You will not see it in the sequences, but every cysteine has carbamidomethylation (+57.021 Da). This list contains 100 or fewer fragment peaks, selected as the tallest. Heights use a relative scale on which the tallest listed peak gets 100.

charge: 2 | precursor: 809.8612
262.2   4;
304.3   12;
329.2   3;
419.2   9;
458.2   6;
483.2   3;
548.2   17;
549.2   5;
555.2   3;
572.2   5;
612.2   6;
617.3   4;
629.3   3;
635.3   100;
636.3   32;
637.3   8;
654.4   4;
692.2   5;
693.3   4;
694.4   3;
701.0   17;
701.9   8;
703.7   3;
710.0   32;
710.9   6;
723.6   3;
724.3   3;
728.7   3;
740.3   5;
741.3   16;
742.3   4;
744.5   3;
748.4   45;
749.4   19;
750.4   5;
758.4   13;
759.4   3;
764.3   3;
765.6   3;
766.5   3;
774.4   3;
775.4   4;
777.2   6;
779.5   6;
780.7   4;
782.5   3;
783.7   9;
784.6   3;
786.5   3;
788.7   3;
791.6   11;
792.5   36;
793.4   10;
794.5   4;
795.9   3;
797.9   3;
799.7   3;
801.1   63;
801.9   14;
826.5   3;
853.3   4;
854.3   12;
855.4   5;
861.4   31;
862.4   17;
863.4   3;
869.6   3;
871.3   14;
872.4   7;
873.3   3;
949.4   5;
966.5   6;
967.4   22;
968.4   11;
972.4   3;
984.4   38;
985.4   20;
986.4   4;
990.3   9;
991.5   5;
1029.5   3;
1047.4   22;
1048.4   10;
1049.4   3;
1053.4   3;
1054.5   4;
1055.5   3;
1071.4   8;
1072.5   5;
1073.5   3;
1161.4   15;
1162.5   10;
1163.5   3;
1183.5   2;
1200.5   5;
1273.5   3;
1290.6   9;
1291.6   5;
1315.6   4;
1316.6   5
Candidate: AEQENGELLSEDER
ID confidence: 99%
Other contenders: n/a
Mods: none
Monoisotopic mass: 1617.7118 Da
Bond coverage: 11 of 13
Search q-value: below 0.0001
Precursor neutral mass: 1617.708 Da
Stretches of unproven order: A1-E2, E13-R14
Ions assigned: 304.3 is y2, 329.2 is b3, 419.2 is y3, 458.2 is b4, 548.2 is y4, 549.2 is y4 isotope, 555.2 is b5-NH3, 572.2 is b5, 612.2 is b6-NH3, 617.3 is y5-H2O, 629.3 is b6, 635.3 is y5, 636.3 is y5 isotope, 701.0 is y12-H2O++, 710.0 is y12++, 740.3 is b7-H2O, 741.3 is b7-NH3, 742.3 is b7-NH3 isotope, 748.4 is y6, 749.4 is y6 isotope, 758.4 is b7, 759.4 is b7 isotope, 801.1 is precursor-H2O++, 853.3 is b8-H2O, 854.3 is b8-NH3, 855.4 is b8-NH3 isotope, 861.4 is y7, 862.4 is y7 isotope, 871.3 is b8, 872.4 is b8 isotope, 966.5 is b9-H2O, 967.4 is b9-NH3, 968.4 is b9-NH3 isotope, 972.4 is y8-H2O, 984.4 is b9, 985.4 is b9 isotope, 990.3 is y8, 991.5 is y8 isotope, 1029.5 is y9-H2O, 1047.4 is y9, 1048.4 is y9 isotope, 1053.4 is b10-H2O, 1054.5 is b10-NH3, 1055.5 is b10-NH3 isotope, 1071.4 is b10, 1072.5 is b10 isotope, 1161.4 is y10, 1162.5 is y10 isotope, 1183.5 is b11-NH3, 1200.5 is b11, 1273.5 is y11-NH3, 1290.6 is y11, 1291.6 is y11 isotope, 1315.6 is b12

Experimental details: Sampled organism(s): Magallana gigas. The sample: material: gill mitochondria; extract: phosphoprotein-enriched mitochondrial proteins. Proteins were digested with trypsin. MS2 resolution: low (0.5 m/z tolerance).